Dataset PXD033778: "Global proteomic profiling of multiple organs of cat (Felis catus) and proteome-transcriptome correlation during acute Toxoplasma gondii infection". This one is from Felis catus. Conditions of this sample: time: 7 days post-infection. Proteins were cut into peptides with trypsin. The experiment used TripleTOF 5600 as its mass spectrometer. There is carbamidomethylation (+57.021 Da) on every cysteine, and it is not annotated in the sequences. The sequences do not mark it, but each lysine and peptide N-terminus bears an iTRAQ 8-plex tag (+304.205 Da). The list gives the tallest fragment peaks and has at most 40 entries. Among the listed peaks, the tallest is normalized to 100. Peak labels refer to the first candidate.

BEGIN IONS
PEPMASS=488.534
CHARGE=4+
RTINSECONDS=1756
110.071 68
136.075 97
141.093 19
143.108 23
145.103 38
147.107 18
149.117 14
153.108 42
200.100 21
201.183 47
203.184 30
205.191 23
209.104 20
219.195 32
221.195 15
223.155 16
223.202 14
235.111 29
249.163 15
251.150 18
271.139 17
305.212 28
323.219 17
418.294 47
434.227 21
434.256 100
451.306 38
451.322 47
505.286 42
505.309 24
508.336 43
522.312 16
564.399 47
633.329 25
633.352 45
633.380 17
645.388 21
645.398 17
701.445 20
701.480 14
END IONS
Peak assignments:
m/z 451.322: y1
m/z 564.399: y2
m/z 434.256: b1
m/z 505.286: b2
m/z 633.352: b3
m/z 271.139: int AAQ
m/z 110.071: imm(H)
m/z 136.075: imm(Y)
m/z 305.212: tag ion
Rank 1: EAQLYAAQAHLK (highly likely, 90%)
Modifications: only the fixed ones | Matched intensity: 39% | Backbone bonds with an ion: 5 of 11